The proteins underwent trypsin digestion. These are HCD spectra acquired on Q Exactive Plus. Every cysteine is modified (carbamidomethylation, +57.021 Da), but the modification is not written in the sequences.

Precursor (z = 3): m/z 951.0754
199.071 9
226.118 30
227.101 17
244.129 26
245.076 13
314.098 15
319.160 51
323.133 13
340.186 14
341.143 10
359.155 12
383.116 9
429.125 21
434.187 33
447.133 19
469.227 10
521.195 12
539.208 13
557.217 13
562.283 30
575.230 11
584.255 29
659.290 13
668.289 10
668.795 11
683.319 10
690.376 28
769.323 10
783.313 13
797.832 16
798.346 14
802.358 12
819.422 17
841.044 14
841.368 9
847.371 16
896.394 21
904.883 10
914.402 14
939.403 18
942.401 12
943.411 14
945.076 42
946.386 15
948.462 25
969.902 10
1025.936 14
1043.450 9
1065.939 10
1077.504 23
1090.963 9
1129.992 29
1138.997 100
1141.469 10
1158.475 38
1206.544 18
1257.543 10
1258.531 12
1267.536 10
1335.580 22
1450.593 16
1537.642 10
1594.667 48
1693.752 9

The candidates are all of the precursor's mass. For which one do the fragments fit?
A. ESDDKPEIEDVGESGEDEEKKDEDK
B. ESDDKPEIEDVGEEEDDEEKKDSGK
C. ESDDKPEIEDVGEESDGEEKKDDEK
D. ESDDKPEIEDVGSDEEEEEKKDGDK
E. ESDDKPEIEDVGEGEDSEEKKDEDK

D.

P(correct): 99%
Fragment assignments: b2-H2O at 199.071, internal PE at 227.101, y2-H2O at 244.129, internal ED at 245.076, b3-H2O at 314.098, y3 at 319.160, internal PEI at 340.186, internal DDK at 359.155, b4-H2O at 429.125, y4 at 434.187, b4 at 447.133, internal PEIE at 469.227, b5-H2O at 557.217, y5 at 562.283, b5 at 575.230, internal PEIED at 584.255, y11-H2O(2+) at 659.290, y11(2+) at 668.289, y11(2+) iso1 at 668.795, internal PEIEDV at 683.319, y6 at 690.376, y13(2+) at 769.323, b7-H2O at 783.313, y14(2+) at 797.832, y7 at 819.422, y15(2+) at 847.371, b8-H2O at 896.394, y16(2+) at 904.883, b8 at 914.402, parent-H2O(3+) at 945.076, y8 at 948.462, y18(2+) at 1025.936, b9 at 1043.450, y9 at 1077.504, y20-H2O(2+) at 1129.992, y20(2+) at 1138.997, b10 at 1158.475, y10 at 1206.544, b11 at 1257.543, b22-NH3(2+) at 1258.531, y11 at 1335.580, y13 at 1537.642, y14 at 1594.667, y15 at 1693.752